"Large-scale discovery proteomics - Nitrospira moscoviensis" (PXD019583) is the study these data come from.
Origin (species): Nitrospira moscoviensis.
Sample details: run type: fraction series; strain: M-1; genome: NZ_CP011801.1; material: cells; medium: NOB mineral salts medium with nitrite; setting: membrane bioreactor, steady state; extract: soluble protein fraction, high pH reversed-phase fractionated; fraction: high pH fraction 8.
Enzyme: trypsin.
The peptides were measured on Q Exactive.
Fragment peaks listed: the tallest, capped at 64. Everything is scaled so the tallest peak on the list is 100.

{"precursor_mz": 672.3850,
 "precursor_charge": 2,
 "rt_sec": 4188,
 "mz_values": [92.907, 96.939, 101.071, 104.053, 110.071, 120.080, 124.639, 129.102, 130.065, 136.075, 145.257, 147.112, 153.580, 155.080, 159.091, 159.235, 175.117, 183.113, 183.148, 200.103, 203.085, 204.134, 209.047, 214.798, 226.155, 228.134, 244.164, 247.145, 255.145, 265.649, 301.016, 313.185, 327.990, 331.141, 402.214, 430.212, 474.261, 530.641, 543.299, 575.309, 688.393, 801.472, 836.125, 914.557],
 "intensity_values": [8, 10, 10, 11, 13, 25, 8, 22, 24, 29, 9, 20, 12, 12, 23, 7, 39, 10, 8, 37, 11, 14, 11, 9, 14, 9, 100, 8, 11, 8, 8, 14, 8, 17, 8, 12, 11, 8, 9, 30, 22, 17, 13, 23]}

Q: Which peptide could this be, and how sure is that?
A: GAAMVLIITGNVGK
Est. probability: 99%

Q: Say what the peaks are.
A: 147.112 is y1 | 204.134 is y2 | 474.261 is y5 | 575.309 is y6 | 688.393 is y7 | 801.472 is y8 | 914.557 is y9 | 200.103 is b3 | 331.141 is b4 | 430.212 is b5 | 543.299 is b6 | 129.102 is y1-H2O | 101.071 is a2 | 402.214 is a5 | 104.053 is immonium M

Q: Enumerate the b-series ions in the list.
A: b3, b4, b5 and b6.

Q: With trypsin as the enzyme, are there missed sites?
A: It has none.